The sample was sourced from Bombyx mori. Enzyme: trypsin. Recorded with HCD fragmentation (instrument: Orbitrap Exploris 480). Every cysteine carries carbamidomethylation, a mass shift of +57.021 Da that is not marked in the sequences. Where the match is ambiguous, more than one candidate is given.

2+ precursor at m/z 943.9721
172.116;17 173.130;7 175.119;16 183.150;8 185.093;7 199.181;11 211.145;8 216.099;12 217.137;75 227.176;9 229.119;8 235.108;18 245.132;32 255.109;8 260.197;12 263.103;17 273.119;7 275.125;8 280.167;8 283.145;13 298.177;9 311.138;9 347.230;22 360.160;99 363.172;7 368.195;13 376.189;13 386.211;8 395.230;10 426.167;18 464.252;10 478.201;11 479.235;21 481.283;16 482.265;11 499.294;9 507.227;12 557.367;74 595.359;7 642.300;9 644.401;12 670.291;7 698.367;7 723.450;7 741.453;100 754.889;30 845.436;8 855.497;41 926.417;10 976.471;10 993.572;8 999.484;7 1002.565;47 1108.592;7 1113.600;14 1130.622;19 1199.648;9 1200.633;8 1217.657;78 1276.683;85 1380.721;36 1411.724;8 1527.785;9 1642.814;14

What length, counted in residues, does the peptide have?
The peptide has 16 residues.

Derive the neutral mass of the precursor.
M = (m/z − 1.00728) × 2 = 1885.930 Da.

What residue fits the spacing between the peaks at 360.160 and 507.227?
Spacing 147.067 -> phenylalanine (F), residue mass 147.068.

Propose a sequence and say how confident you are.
{"MLDFYSQFNPSPLSIK": "99%"}

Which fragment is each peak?
183.150 (internal-PL-28); 185.093 (internal-PS); 211.145 (internal-PL); 216.099 (internal-SQ); 217.137 (a_2); 229.119 (internal-LD); 235.108 (internal-DF-28); 245.132 (b_2); 260.197 (y_2); 263.103 (internal-DF); 280.167 (internal-SPL-18); 283.145 (internal-FY-28); 298.177 (internal-SPL); 311.138 (internal-FY); 347.230 (y_3); 360.160 (b_3); 376.189 (internal-LDF); 395.230 (internal-PSPL); 426.167 (internal-DFY); 479.235 (a_4); 482.265 (internal-PSPLS); 507.227 (b_4); 557.367 (y_5); 642.300 (a_5); 644.401 (y_6); 670.291 (b_5); 741.453 (y_7); 855.497 (y_8); 1002.565 (y_9); 1113.600 (y_10-17); 1130.622 (y_10); 1199.648 (y_11-18); 1200.633 (y_11-17); 1217.657 (y_11); 1380.721 (y_12); 1527.785 (y_13); 1642.814 (y_14)

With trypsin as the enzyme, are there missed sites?
No, none.

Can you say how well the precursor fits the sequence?
Compared with the calculated m/z (943.9715), the error amounts to +0.6 ppm.

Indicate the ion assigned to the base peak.
m/z 741.453 is labelled y_7, which refers to the last 7 residues (PSPLSIK), charge 1+.